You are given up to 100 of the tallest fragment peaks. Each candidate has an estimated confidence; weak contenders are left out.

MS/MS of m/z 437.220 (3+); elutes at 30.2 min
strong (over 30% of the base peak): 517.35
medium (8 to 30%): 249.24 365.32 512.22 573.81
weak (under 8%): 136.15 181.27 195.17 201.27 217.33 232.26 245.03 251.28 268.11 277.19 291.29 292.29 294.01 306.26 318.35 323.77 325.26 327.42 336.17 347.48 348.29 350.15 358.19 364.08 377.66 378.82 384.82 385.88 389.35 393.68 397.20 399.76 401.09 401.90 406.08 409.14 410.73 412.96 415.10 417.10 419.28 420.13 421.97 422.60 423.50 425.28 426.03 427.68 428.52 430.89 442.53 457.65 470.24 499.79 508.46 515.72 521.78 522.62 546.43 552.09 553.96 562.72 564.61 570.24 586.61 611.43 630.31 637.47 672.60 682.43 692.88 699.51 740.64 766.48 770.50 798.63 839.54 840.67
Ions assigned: 249.24 [a_2] | 268.11 [y_2] | 277.19 [b_2] | 350.15 [b_6²⁺] | 397.20 [y_3] | 512.22 [y_4] | 517.35 [y_9²⁺] | 521.78 [b_9²⁺] | 573.81 [y_10²⁺] | 611.43 [y_5] | 839.54 [y_7] | 840.67 [y_7 isotope]
Match: YLGHVEVDESR(+6.02)
Reliability: 99%
Competing matches: -
Modified residues: a heavy SILAC label on R11 | Chemical formula: C50[13C]6H86N16O20 | Intensity explained: 54% | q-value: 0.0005 | Organism: Mus musculus | Neutral mass: 1308.638 Da

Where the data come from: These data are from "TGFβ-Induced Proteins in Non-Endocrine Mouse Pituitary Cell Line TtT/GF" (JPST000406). The sample analysed here came from Mus musculus. Sample details: strain: TtT/GF; material: cultured cells; silac mix: vehicle (light) and TGFβ (heavy); fraction: fraction 5. Digestion was done with trypsin. The peptides were measured on LTQ Orbitrap. Fragment m/z values are accurate only to about 0.5.